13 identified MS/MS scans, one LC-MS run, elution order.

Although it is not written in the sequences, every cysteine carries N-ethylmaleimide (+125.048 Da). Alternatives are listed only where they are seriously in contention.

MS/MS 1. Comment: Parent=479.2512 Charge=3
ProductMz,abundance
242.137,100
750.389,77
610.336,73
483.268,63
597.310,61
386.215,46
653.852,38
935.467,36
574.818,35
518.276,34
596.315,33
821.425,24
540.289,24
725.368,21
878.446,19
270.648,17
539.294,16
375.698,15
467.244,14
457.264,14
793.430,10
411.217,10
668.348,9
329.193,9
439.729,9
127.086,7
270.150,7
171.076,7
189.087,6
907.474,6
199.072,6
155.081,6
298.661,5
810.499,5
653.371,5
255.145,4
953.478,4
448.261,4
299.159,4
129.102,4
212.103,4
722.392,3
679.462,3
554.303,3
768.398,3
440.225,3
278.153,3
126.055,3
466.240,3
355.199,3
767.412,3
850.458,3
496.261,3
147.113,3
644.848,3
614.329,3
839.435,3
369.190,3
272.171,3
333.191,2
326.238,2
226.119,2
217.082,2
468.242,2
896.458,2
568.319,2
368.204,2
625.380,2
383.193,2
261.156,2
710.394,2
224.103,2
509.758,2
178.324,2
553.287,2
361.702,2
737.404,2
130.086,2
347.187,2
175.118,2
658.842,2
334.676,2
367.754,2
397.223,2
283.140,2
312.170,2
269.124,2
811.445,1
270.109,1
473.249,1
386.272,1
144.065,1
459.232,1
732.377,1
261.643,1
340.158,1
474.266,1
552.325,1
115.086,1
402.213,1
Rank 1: ESALRGPGAGGPGGPR, 99%
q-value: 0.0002
Order not fixed by the main ion series: none
Fragment matches: 127.086 -> int. GP-CO, 155.081 -> int. GP, 175.118 -> y1+, 189.087 -> a2+, 199.072 -> b2-H2O+, 212.103 -> int. GPG, 217.082 -> b2+, 226.119 -> int. PGA, 242.137 -> y5++, 255.145 -> y2-NH3+, 269.124 -> int. GGPG, 270.109 -> b3-H2O+, 270.150 -> b5-H2O++, 270.648 -> y6++, 272.171 -> y2+, 283.140 -> int. GPGA, 298.661 -> b6-H2O++, 299.159 -> y7++, 312.170 -> y3-NH3+, 329.193 -> y3+, 334.676 -> y8++, 347.187 -> b7-H2O++, 368.204 -> y4-H2O+, 369.190 -> y4-NH3+, 375.698 -> b8-H2O++, 383.193 -> b4-H2O+, 386.215 -> y4+, 411.217 -> b9-H2O++, 439.729 -> b10-H2O++, 440.225 -> y11++, 466.240 -> y5-NH3+, 468.242 -> b11-H2O++, 473.249 -> parent-H2O+++, 483.268 -> y5+, 509.758 -> y12-NH3++, 518.276 -> y12++, 539.294 -> b5-H2O+, 540.289 -> y6+, 574.818 -> y13++, 596.315 -> b6-H2O+, 597.310 -> y7+, 610.336 -> y14++, 614.329 -> b6+, 644.848 -> y15-H2O++, 653.852 -> y15++, 668.348 -> y8+, 725.368 -> y9+, 750.389 -> b8-H2O+, 768.398 -> b8+, 811.445 -> a9+, 821.425 -> b9-H2O+, 839.435 -> b9+, 878.446 -> b10-H2O+, 896.458 -> b10+, 935.467 -> b11-H2O+, 953.478 -> b11+

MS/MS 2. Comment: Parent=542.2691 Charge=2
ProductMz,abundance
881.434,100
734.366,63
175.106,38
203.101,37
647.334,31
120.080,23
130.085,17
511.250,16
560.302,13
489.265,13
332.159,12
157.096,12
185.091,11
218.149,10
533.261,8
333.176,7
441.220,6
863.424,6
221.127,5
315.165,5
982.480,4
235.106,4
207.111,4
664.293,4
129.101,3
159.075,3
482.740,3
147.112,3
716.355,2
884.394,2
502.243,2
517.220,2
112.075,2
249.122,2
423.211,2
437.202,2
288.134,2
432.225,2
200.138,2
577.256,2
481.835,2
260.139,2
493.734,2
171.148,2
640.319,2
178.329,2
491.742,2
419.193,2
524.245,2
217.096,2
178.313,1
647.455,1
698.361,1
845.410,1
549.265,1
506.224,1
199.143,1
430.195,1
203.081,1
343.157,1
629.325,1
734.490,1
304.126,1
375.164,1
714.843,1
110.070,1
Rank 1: TTFSSAGVDAK, 99%
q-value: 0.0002
Order not fixed by the main ion series: G7-V8
Fragment matches: 120.080 -> F immonium, 129.101 -> y1-H2O+, 130.085 -> y1-NH3+, 147.112 -> y1+, 157.096 -> int. GV, 159.075 -> int. SA, 175.106 -> a2+, 185.091 -> b2-H2O+, 200.138 -> y2-H2O+, 203.101 -> b2+, 207.111 -> int. FS-CO, 217.096 -> int. FS-H2O, 218.149 -> y2+, 221.127 -> int. TF-CO, 235.106 -> int. FS, 249.122 -> int. TF, 315.165 -> y3-H2O+, 332.159 -> b3-H2O+, 333.176 -> y3+, 343.157 -> int. AGVD, 419.193 -> b4-H2O+, 437.202 -> b4+, 441.220 -> y9++, 482.740 -> y10-H2O++, 489.265 -> y5+, 491.742 -> y10++, 506.224 -> b5-H2O+, 533.261 -> parent-H2O++, 560.302 -> y6+, 577.256 -> b6-H2O+, 629.325 -> y7-H2O+, 647.334 -> y7+, 716.355 -> y8-H2O+, 734.366 -> y8+, 863.424 -> y9-H2O+, 881.434 -> y9+, 982.480 -> y10+

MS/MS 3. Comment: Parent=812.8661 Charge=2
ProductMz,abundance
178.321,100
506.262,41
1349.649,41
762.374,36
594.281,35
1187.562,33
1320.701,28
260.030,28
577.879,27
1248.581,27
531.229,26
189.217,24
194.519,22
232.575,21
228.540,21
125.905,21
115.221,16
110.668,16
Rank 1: M(+15.99)QTSAQEAGAGAPFDK, 90%
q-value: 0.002
Order not fixed by the main ion series: M1-Q2, S4-A8, G9-A12, P13-K16
Fragment matches: 506.262 -> y4+, 762.374 -> y8+, 1248.581 -> y13+, 1349.649 -> y14+

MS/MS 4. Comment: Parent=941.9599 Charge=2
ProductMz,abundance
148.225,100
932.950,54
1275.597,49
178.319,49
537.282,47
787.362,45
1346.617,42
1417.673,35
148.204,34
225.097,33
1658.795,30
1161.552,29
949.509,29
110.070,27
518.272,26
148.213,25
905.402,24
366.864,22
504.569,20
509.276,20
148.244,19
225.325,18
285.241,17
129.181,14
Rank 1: HSQLAANGGLFGPDANSAR, 90%
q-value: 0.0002
Order not fixed by the main ion series: H1-S2, Q3-L4, G8-F11, G12-D14, A15-R19
Fragment matches: 110.070 -> H immonium, 225.097 -> b2+, 509.276 -> a5+, 518.272 -> y5+, 537.282 -> b5+, 787.362 -> y8+, 932.950 -> parent-H2O++, 1161.552 -> y12+, 1275.597 -> y13+, 1346.617 -> y14+, 1417.673 -> y15+, 1658.795 -> y17+

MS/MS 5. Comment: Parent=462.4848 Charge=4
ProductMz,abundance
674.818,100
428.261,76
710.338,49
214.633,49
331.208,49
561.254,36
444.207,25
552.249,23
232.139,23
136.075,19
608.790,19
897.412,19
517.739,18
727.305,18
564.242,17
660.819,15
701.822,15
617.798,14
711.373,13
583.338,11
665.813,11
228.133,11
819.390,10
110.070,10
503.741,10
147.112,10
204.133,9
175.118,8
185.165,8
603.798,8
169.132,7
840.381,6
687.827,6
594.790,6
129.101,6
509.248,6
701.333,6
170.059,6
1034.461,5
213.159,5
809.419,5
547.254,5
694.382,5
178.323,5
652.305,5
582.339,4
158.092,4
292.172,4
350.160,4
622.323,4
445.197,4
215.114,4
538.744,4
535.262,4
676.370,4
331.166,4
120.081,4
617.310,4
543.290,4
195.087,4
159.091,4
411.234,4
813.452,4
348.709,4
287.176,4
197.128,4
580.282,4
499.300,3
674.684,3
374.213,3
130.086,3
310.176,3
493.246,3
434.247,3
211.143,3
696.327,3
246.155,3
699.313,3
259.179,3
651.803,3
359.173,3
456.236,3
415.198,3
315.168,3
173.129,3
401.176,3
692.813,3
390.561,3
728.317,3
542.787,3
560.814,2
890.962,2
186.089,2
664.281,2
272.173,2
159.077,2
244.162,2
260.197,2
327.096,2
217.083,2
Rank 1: DREYYLGHSLNAPVGR, 99%
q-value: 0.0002
Order not fixed by the main ion series: D1-E3
Fragment matches: 110.070 -> H immonium, 136.075 -> Y immonium, 158.092 -> y1-NH3+, 169.132 -> int. PV-CO, 175.118 -> y1+, 186.089 -> int. NA, 195.087 -> int. GH, 197.128 -> int. PV, 214.633 -> y4++, 215.114 -> y2-NH3+, 228.133 -> int. LN, 232.139 -> y2+, 315.168 -> int. SLN, 331.208 -> y3+, 374.213 -> y11+++, 401.176 -> b3+, 411.234 -> y4-NH3+, 428.261 -> y4+, 499.300 -> y5+, 517.739 -> b8++, 552.249 -> b9-H2O++, 560.814 -> y11++, 561.254 -> b9++, 564.242 -> b4+, 608.790 -> b10-H2O++, 617.798 -> b10++, 665.813 -> b11-H2O++, 674.818 -> b11++, 699.313 -> a5+, 701.333 -> b12-H2O++, 701.822 -> b12-NH3++, 710.338 -> b12++, 727.305 -> b5+, 813.452 -> y8+, 840.381 -> b6+, 897.412 -> b7+, 1034.461 -> b8+

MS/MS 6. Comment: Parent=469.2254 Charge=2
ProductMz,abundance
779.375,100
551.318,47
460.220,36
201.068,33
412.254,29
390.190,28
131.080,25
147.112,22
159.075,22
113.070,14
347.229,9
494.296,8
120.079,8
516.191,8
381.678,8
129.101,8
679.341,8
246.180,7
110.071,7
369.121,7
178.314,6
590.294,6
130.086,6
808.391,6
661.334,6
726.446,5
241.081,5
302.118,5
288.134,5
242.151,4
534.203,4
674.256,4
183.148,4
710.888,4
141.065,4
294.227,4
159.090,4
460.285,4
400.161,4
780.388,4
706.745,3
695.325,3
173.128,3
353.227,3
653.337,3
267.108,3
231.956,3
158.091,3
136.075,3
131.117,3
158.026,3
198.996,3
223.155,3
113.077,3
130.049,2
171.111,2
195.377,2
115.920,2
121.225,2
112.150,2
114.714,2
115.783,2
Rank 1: GTCGFTVK, 99%
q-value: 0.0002
Order not fixed by the main ion series: G1-T2
Fragment matches: 120.079 -> F immonium, 129.101 -> y1-H2O+, 130.086 -> y1-NH3+, 131.080 -> a2+, 141.065 -> b2-H2O+, 147.112 -> y1+, 159.075 -> b2+, 246.180 -> y2+, 347.229 -> y3+, 369.121 -> b3-H2O+, 381.678 -> y6-NH3++, 390.190 -> y6++, 460.220 -> parent-H2O++, 494.296 -> y4+, 534.203 -> int. TCGF, 551.318 -> y5+, 674.256 -> b6-H2O+, 779.375 -> y6+

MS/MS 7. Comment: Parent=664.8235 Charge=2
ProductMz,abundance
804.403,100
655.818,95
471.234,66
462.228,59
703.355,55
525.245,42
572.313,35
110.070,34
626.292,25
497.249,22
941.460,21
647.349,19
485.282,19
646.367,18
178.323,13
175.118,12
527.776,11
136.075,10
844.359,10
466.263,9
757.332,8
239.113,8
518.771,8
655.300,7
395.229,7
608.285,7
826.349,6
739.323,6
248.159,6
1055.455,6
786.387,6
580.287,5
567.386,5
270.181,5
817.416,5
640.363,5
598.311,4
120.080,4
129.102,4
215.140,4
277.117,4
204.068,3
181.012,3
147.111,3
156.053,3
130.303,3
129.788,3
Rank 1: (-17.03)-QYIHTMSPNVR, 99%
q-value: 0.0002
Order not fixed by the main ion series: Q1-Y2, P8-N9
Fragment matches: 110.070 -> H immonium, 136.075 -> Y immonium, 175.118 -> y1+, 239.113 -> int. HT, 462.228 -> y8-H2O++, 471.234 -> y8++, 485.282 -> y4+, 497.249 -> a4+, 518.771 -> y9-H2O++, 525.245 -> b4+, 527.776 -> y9++, 572.313 -> y5+, 608.285 -> b5-H2O+, 626.292 -> b5+, 655.818 -> parent-H2O++, 703.355 -> y6+, 739.323 -> b6-H2O+, 757.332 -> b6+, 786.387 -> y7-H2O+, 804.403 -> y7+, 826.349 -> b7-H2O+, 844.359 -> b7+, 941.460 -> y8+, 1055.455 -> b9+

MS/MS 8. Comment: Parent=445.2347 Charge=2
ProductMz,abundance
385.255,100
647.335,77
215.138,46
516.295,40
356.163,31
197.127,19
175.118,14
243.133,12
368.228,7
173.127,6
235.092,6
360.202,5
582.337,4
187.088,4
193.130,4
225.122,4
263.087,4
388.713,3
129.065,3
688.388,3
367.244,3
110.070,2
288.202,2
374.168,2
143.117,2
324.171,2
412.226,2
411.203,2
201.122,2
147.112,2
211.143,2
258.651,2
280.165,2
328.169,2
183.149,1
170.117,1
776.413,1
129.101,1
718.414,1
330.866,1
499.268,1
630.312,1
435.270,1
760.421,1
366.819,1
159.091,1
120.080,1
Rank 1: EIMMPLR, 99%
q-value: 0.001
Order not fixed by the main ion series: none
Fragment matches: 175.118 -> y1+, 183.149 -> int. PL-CO, 211.143 -> int. PL, 215.138 -> a2+, 225.122 -> b2-H2O+, 235.092 -> int. MM-CO, 243.133 -> b2+, 258.651 -> y4++, 263.087 -> int. MM, 288.202 -> y2+, 324.171 -> y5++, 356.163 -> b3-H2O+, 367.244 -> y3-H2O+, 368.228 -> y3-NH3+, 385.255 -> y3+, 499.268 -> y4-NH3+, 516.295 -> y4+, 630.312 -> y5-NH3+, 647.335 -> y5+, 760.421 -> y6+

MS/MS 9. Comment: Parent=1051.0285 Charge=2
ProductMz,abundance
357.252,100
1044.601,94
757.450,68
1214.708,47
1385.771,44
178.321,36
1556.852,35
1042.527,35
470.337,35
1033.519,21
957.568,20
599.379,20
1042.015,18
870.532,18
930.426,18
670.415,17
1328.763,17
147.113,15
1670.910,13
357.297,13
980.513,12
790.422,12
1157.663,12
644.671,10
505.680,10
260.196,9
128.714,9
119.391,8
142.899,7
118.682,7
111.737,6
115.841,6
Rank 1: TNGSANGNGNGISSISAELPIK, 99%
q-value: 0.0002
Order not fixed by the main ion series: T1-N6, G7-N8, G11-I12
Fragment matches: 147.113 -> y1+, 260.196 -> y2+, 357.252 -> y3+, 470.337 -> y4+, 599.379 -> y5+, 670.415 -> y6+, 757.450 -> y7+, 870.532 -> y8+, 957.568 -> y9+, 1042.527 -> parent-NH3++, 1044.601 -> y10+, 1214.708 -> y12+, 1328.763 -> y13+, 1385.771 -> y14+, 1556.852 -> y16+

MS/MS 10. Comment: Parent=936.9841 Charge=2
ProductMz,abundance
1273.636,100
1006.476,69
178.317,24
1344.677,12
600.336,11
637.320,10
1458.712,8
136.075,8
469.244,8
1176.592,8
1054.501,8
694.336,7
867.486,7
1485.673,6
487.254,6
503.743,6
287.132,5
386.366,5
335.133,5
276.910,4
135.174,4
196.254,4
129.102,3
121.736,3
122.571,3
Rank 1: LSLTNAPGLPQSPSMGFR, 90%
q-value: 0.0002
Order not fixed by the main ion series: L1-T4, G8-L9, P10-S12, P13-R18
Fragment matches: 503.743 -> y9++, 600.336 -> b6+, 637.320 -> y12++, 694.336 -> y6+, 867.486 -> b9+, 1006.476 -> y9+, 1176.592 -> y11+, 1273.636 -> y12+, 1344.677 -> y13+, 1458.712 -> y14+

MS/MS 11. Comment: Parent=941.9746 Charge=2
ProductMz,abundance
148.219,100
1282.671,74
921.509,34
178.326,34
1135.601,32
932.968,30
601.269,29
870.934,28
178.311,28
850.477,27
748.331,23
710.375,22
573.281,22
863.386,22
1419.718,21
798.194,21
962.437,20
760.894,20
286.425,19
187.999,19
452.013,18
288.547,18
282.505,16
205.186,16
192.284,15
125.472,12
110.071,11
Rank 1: AAGYTHFDVAFTSVLQR, 90%
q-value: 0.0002
Order not fixed by the main ion series: G3-Y4, D8-V9, F11-R17
Fragment matches: 110.071 -> H immonium, 601.269 -> b6+, 710.375 -> y12++, 748.331 -> b7+, 760.894 -> y13++, 850.477 -> y7+, 870.934 -> y15++, 921.509 -> y8+, 932.968 -> parent-H2O++, 962.437 -> b9+, 1135.601 -> y10+, 1282.671 -> y11+, 1419.718 -> y12+

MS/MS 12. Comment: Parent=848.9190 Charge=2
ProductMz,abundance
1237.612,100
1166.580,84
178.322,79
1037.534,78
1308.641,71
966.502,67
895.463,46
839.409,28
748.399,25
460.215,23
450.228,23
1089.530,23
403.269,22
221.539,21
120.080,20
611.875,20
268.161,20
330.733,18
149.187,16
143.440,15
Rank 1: SGMLAAEAAFNAITSSR, 99%
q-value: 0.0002
Order not fixed by the main ion series: S1-L4, N11-I13, T14-R17
Fragment matches: 120.080 -> F immonium, 450.228 -> y4+, 460.215 -> b5+, 748.399 -> y7+, 895.463 -> y8+, 966.502 -> y9+, 1037.534 -> y10+, 1166.580 -> y11+, 1237.612 -> y12+, 1308.641 -> y13+

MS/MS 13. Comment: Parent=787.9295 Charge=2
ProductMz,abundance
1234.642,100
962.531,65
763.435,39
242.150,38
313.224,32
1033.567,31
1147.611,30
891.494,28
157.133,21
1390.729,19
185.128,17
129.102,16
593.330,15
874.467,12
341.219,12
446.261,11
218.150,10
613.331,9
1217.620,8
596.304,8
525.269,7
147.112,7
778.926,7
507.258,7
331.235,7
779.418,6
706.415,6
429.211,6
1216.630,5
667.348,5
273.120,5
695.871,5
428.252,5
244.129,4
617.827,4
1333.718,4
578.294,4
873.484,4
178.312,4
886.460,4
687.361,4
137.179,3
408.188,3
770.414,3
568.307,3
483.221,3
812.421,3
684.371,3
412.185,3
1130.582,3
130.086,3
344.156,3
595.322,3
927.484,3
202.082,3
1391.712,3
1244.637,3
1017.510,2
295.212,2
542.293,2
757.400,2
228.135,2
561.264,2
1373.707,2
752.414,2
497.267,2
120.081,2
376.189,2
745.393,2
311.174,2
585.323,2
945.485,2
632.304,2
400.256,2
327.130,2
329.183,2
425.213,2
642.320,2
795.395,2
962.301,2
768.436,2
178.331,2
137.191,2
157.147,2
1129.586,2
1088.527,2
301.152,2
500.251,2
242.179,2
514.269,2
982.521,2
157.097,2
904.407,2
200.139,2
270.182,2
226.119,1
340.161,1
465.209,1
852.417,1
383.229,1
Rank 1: ALGVSNAAQGLFDLAK, 99%
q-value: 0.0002
Order not fixed by the main ion series: none
Fragment matches: 120.081 -> F immonium, 129.102 -> y1-H2O+, 130.086 -> y1-NH3+, 147.112 -> y1+, 157.097 -> int. GV, 157.133 -> a2+, 185.128 -> b2+, 200.139 -> y2-H2O+, 202.082 -> int. SN, 218.150 -> y2+, 226.119 -> int. GVS-H2O, 242.150 -> b3+, 244.129 -> int. GVS, 270.182 -> int. LGV, 273.120 -> int. SNA, 301.152 -> int. VSN, 313.224 -> y3-H2O+, 331.235 -> y3+, 341.219 -> b4+, 344.156 -> int. SNAA, 376.189 -> int. LFD, 400.256 -> a5+, 428.252 -> b5+, 446.261 -> y4+, 525.269 -> b6-NH3+, 542.293 -> b6+, 593.330 -> y5+, 595.322 -> b7-H2O+, 596.304 -> b7-NH3+, 613.331 -> b7+, 617.827 -> y12++, 684.371 -> b8+, 687.361 -> y14-NH3++, 695.871 -> y14++, 706.415 -> y6+, 752.414 -> y15++, 763.435 -> y7+, 778.926 -> parent-H2O++, 779.418 -> parent-NH3++, 795.395 -> b9-NH3+, 812.421 -> b9+, 852.417 -> b10-NH3+, 873.484 -> y8-H2O+, 874.467 -> y8-NH3+, 891.494 -> y8+, 962.531 -> y9+, 1033.567 -> y10+, 1130.582 -> y11-NH3+, 1147.611 -> y11+, 1216.630 -> y12-H2O+, 1217.620 -> y12-NH3+, 1234.642 -> y12+, 1244.637 -> b13+, 1333.718 -> y13+, 1373.707 -> y14-NH3+, 1390.729 -> y14+

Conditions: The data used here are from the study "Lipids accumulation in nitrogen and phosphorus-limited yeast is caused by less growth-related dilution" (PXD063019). Species in the dataset: Yarrowia lipolytica and Rhodotorula toruloides. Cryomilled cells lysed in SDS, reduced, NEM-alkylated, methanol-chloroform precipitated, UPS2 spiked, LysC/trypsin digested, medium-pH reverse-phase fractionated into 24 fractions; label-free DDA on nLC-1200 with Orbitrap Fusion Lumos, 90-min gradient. Conditions of this sample: strain: IFO0880; material: cells; method: label-free data-dependent acquisition, Orbitrap Fusion Lumos. The protease here was trypsin. Acquired with HCD fragmentation.